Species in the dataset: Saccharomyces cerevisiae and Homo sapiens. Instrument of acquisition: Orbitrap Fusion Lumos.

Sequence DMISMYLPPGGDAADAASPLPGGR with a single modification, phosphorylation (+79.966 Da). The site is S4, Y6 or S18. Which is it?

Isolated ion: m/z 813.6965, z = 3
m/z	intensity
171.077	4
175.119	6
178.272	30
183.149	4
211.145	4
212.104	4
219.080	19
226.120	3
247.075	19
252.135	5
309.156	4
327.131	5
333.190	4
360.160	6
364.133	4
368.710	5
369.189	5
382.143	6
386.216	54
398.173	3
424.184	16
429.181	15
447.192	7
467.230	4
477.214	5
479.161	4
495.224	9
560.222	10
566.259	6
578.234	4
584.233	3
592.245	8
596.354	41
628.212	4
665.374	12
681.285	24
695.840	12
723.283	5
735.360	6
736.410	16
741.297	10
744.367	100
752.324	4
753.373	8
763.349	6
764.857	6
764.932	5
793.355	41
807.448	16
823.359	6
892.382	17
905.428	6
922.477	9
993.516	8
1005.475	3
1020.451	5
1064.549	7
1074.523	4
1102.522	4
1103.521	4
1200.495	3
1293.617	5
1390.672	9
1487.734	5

Answer: S18 (DMISMYLPPGGDAADAAS(ph)PLPGGR). Judged by b6 at 741.297, y17^2 at 793.355 and y9 at 905.428, the fit is to S18 and not to Y6. Fits S18, not S4: b4 at 447.192, b6 at 741.297 and y17^2 at 793.355.

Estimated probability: 0.99
Peak annotations: 744.37 y17-H3PO4^2, 386.22 y4, 596.35 y6, 793.36 y17^2, 247.08 b2, 219.08 a2, 807.45 y9-H3PO4, 736.41 y8-H3PO4, 424.18 internal PPGGD, 429.18 b4-H2O, 665.37 y7-H3PO4, 695.84 y16-H3PO4^2, 741.30 b6, 560.22 b5-H2O, 1390.67 y16-H3PO4, 495.22 internal ISMY, 922.48 y10-H3PO4, 993.52 y11-H3PO4, 447.19 b4, 1064.55 y12-H3PO4, 382.14 internal SMY, 175.12 y1, 905.43 y9, 360.16 b3, 763.35 y7, 1293.62 y15-H3PO4, 723.28 b6-H2O, 1020.45 y10, 369.19 y4-NH3, 368.71 y8-H3PO4^2, 252.14 internal PPG, 1487.73 y17-H3PO4, 327.13 internal PGGD, 183.15 internal LP-CO, 211.15 internal LP, 212.10 internal PGG, 364.13 internal SMY-H2O, 333.19 y7-H3PO4^2, 578.23 b5, 309.16 internal PPGG, 398.17 internal PGGDA